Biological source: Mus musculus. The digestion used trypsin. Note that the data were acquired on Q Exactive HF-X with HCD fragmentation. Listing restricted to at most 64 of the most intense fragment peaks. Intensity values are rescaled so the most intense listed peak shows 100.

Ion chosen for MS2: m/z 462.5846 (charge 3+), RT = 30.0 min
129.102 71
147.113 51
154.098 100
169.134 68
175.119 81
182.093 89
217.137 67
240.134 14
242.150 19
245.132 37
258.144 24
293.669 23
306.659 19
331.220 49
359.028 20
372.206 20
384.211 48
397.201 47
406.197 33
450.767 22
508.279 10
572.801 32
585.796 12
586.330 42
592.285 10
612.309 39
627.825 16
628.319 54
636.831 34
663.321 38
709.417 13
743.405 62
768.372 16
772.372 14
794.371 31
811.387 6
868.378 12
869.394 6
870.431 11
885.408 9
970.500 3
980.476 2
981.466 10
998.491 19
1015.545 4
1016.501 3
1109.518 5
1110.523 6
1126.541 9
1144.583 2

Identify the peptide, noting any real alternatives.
{"IQEDNRLELQK": "99%"}

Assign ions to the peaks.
{"y1-H2O": 129.102, "y10-NH3++": 628.319, "y1": 147.113, "y10++": 636.831, "y9++": 572.801, "y2-NH3": 258.144, "y7++": 450.767, "b2": 242.150, "b8": 998.491, "y10-H2O++": 627.825, "b8-NH3": 981.466, "y8++": 508.279, "y8": 1015.545, "a8": 970.500, "b8-H2O": 980.476, "y9": 1144.583}

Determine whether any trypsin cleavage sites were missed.
1, on the C-terminal side of R6.